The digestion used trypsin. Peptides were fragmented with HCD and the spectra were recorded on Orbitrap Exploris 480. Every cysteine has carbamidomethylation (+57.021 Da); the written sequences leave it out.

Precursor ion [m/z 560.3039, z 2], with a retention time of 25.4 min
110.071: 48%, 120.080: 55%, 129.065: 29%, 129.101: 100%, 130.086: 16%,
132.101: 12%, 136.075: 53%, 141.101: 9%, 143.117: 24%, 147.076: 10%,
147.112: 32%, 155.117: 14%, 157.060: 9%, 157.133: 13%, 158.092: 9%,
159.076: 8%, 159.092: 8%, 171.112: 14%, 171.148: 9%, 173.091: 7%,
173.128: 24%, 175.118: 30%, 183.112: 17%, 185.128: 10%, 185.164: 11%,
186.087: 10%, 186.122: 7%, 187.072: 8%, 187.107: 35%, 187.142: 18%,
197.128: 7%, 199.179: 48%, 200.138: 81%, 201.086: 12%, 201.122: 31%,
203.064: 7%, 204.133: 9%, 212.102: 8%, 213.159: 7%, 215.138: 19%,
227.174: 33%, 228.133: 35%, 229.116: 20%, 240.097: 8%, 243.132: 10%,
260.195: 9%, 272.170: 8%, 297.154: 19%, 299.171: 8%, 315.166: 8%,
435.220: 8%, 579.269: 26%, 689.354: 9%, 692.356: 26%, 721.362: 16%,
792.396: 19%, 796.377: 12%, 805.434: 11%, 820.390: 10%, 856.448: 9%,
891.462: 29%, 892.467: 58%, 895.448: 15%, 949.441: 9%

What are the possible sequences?
NISILGSSGSGK
Certainty: 0.99

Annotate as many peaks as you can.
147.11 y1+ | 204.13 y2+ | 435.22 y5+ | 579.27 y7+ | 692.36 y8+ | 805.43 y9+ | 892.47 y10+ | 228.13 b2+ | 315.17 b3+ | 129.10 y1-H2O+ | 130.09 y1-NH3+ | 186.12 y2-H2O+ | 187.11 y2-NH3+ | 297.15 b3-H2O+ | 200.14 a2+

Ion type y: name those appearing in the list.
y1, y2, y5, y7, y8, y9 and y10.

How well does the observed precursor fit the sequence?
The computed m/z is 560.3039; the error is therefore +0.1 ppm.

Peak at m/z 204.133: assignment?
m/z 204.133 is labelled y2+, which refers to the last 2 residues (GK), charge 1+.